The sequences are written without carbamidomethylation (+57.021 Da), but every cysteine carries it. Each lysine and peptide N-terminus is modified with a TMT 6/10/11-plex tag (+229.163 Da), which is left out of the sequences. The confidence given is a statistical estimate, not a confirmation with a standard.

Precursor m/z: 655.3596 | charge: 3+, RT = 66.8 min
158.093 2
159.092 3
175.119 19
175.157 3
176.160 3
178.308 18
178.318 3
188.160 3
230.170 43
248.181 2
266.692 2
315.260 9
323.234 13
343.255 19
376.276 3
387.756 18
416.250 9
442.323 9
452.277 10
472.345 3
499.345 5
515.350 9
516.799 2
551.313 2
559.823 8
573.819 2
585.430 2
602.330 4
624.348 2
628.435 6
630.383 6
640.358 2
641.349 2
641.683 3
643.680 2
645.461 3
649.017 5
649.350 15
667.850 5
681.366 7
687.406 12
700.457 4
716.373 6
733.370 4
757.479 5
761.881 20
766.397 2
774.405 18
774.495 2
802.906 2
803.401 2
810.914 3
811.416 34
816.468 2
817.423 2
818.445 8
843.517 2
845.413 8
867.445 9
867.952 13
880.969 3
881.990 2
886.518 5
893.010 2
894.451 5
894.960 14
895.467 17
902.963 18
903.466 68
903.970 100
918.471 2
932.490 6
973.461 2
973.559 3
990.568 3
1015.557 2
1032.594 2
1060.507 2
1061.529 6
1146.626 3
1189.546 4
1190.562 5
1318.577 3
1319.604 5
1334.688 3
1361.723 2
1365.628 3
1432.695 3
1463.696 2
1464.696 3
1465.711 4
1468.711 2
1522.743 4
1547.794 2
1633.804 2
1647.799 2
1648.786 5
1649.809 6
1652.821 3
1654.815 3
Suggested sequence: IVGMGMNEEELKR [90%]
Mods: only the fixed ones
Error: -3.4 ppm
Cleavages seen: 12 of 12
Measured neutral mass: 1963.057 Da
Interpreted peaks: 175.119 y(1) +R, 266.692 y(2)^2+ +K, 645.461 y(3) +L, 323.234 y(3)^2+, 774.495 y(4) +E, 387.756 y(4)^2+, 452.277 y(5)^2+ +E, 1032.594 y(6) +E, 516.799 y(6)^2+, 1146.626 y(7) +N, 573.819 y(7)^2+, 1334.688 y(9) +GM, 667.850 y(9)^2+, 733.370 y(10)^2+ +M, 1522.743 y(11) +G, 761.881 y(11)^2+, 811.416 y(12)^2+ +V, 343.255 b(1) +I, 442.323 b(2) +V, 499.345 b(3) +G, 630.383 b(4) +M, 687.406 b(5) +G, 818.445 b(6) +M, 932.490 b(7) +N, 1061.529 b(8) +E, 1190.562 b(9) +E, 1319.604 b(10) +E, 1432.695 b(11) +L, 158.093 y(1)-17, 515.350 y(2)-17, 628.435 y(3)-17, 757.479 y(4)-17, 886.518 y(5)-17, 1015.557 y(6)-17, 802.906 y(12)-17^2+, 315.260 a(1), 230.170 tag ion, 803.401 y(12)-17^2+ isotope

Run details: Species of origin: Arabidopsis thaliana. Recorded for this sample: strain: Col-4; material: seedlings; genotype: wild type; medium: half-strength Murashige and Skoog, 1% sucrose, agar; fraction: 5. Proteins were digested with trypsin. Recorded with HCD fragmentation (instrument: Orbitrap Fusion Lumos).